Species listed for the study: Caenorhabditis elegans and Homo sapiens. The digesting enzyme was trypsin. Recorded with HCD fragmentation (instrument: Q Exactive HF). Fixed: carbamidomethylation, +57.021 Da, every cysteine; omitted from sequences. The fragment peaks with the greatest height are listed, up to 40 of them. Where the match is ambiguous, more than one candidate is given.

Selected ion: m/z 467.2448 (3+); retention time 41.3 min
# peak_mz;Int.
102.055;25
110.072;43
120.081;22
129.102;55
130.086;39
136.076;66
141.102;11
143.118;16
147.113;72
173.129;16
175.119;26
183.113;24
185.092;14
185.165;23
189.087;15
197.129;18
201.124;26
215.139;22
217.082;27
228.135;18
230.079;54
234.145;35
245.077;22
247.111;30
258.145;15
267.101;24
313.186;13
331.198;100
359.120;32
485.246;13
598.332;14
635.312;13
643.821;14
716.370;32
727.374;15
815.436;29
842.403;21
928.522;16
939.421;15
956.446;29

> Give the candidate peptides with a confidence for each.
INDELVNRDPSK [99%]

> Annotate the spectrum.
147.113 = y1, 234.145 = y2, 331.198 = y3, 716.370 = y6, 815.436 = y7, 928.522 = y8, 643.821 = y11 2+, 228.135 = b2, 129.102 = y1-H2O, 130.086 = y1-NH3, 313.186 = y3-H2O, 635.312 = y11-NH3 2+, 359.120 = internal NDE, 485.246 = internal VNRD, 102.055 = Imm-E

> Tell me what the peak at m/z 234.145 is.
The peak at m/z 234.145 comes from y2, that is, the last 2 residues (SK), charge 1+.

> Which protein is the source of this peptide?
Disks large homolog 1 (dlg-1, G5ECY0, Caenorhabditis elegans), residues 782 to 793.

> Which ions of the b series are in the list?
b2.